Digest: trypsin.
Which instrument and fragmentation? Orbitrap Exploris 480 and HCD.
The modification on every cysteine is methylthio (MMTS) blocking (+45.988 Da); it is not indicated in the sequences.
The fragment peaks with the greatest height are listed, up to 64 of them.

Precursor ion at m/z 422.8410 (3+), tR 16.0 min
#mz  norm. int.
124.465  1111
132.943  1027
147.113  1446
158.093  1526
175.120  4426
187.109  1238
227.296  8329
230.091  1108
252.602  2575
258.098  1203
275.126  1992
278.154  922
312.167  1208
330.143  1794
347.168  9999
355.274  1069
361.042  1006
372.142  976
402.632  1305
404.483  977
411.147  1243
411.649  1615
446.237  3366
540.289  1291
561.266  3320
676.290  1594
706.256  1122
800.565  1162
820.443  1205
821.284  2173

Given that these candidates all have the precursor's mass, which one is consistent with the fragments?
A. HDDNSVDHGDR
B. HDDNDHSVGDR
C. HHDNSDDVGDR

Which one? C, HHDNSDDVGDR. Matched b and y ions: 2 for A, 5 for B and 10 for C.

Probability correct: 0.99
Fragment annotation:
  347.168 y3
  175.120 y1
  446.237 y4
  561.266 y5
  252.602 b4 2+
  821.284 b7
  275.126 b2
  330.143 y3-NH3
  676.290 y6
  158.093 y1-NH3
  402.632 b7-NH3 2+
  411.147 b7 2+
  706.256 b6
  372.142 b3-H2O